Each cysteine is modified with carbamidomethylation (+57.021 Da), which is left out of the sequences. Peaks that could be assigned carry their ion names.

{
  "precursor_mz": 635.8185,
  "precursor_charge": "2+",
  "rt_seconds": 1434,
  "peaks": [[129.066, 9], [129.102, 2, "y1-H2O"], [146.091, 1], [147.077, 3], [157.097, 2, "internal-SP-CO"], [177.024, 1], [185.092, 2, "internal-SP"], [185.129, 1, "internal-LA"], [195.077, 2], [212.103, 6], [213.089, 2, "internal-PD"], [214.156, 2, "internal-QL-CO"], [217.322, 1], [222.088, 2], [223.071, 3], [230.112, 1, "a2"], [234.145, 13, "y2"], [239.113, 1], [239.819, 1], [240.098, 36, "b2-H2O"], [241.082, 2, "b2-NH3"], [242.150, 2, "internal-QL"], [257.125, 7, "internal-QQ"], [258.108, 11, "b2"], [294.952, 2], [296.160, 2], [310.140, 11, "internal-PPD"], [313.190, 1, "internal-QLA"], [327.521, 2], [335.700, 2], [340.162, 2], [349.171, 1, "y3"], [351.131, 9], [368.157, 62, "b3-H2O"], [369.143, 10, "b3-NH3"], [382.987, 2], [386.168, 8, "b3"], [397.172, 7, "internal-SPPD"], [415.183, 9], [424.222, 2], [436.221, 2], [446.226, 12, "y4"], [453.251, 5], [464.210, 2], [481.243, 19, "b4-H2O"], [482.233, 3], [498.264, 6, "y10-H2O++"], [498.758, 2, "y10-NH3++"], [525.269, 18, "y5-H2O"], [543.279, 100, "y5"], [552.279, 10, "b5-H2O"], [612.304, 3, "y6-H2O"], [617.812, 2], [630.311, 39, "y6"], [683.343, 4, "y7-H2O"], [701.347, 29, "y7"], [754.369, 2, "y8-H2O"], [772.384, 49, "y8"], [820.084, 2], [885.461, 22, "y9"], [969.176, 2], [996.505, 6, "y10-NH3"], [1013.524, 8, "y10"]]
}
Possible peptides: {"Q(+0.98)QQLAASPPDSK": "fair, 80%", "QQ(+0.98)QLAASPPDSK": "speculative, 20%"}
Protein's organism: Homo sapiens

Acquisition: Sample organism: Homo sapiens. Proteins were subjected to digestion with trypsin. Precursor fragmentation: HCD.